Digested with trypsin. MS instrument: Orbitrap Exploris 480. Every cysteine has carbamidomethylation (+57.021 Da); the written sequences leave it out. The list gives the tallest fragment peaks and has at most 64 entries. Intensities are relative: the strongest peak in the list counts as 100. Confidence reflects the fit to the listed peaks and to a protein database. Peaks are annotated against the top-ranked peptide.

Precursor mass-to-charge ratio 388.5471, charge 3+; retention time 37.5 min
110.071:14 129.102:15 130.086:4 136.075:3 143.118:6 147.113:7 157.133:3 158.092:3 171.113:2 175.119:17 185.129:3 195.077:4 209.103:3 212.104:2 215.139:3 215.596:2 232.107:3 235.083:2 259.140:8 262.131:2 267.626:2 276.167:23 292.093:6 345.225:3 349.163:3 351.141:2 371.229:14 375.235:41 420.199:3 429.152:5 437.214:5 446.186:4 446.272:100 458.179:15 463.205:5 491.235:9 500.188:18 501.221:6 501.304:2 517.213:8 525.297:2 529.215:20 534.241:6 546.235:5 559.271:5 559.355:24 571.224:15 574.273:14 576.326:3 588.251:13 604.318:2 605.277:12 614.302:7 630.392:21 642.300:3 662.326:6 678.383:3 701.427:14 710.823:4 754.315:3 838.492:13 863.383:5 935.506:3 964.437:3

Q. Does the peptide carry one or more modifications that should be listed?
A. No, nothing to report.

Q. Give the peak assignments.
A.
175.119: y1
276.167: y2
375.235: y3
446.272: y4
559.355: y5
630.392: y6
701.427: y7
838.492: y8
525.297: y10^2
212.104: b2
463.205: b4
232.107: b4^2
534.241: b5
267.626: b5^2
605.277: b6
158.092: y1-NH3
259.140: y2-NH3
935.506: y9-NH3
195.077: b2-NH3
517.213: b5-NH3
588.251: b6-NH3
143.118: int AV-CO
157.133: int AI-CO
171.113: int AV
185.129: int AI
209.103: int HA
349.163: int PNH
420.199: int PNHA
491.235: int PNHAA
604.318: int PNHAAI
110.071: immonium H

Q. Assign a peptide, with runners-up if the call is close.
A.
1) NPNHAAIAVTR: 99%